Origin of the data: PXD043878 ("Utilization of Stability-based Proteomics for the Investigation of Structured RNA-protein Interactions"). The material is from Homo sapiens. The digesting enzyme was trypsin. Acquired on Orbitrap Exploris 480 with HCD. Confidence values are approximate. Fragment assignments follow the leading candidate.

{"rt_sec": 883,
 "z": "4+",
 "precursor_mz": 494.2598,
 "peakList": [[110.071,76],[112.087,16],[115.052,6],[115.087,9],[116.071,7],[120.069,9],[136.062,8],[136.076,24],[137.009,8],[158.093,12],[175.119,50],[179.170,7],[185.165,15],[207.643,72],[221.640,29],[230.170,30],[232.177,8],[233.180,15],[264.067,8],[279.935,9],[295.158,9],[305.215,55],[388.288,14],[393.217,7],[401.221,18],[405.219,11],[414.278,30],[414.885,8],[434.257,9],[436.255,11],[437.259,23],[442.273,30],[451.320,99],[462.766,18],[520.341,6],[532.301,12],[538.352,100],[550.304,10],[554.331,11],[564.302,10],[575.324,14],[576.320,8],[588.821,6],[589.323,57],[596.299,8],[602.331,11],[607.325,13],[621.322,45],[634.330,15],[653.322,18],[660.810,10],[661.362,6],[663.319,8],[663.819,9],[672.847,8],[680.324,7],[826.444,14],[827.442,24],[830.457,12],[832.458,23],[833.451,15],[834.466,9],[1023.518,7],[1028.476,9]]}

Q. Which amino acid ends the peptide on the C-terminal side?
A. K = lysine.

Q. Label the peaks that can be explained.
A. 110.071 H immonium, 112.087 R-NH3 immonium, 221.640 b1++, 295.158 b2++, 305.215 whole tag, 414.278 a1, 442.273 b1, 451.320 y1, 520.341 y2-H2O, 538.352 y2, 596.299 b7++, 653.322 b8++

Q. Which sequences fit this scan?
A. [TMTpro]-HM[Oxidation]M[Oxidation]IRGENMSK[TMTpro]
Est. probability: 0.99

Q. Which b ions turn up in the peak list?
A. b1, b2, b7 and b8.

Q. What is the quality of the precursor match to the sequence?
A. Referenced to the computed m/z of 494.2608, the error is -2.1 ppm.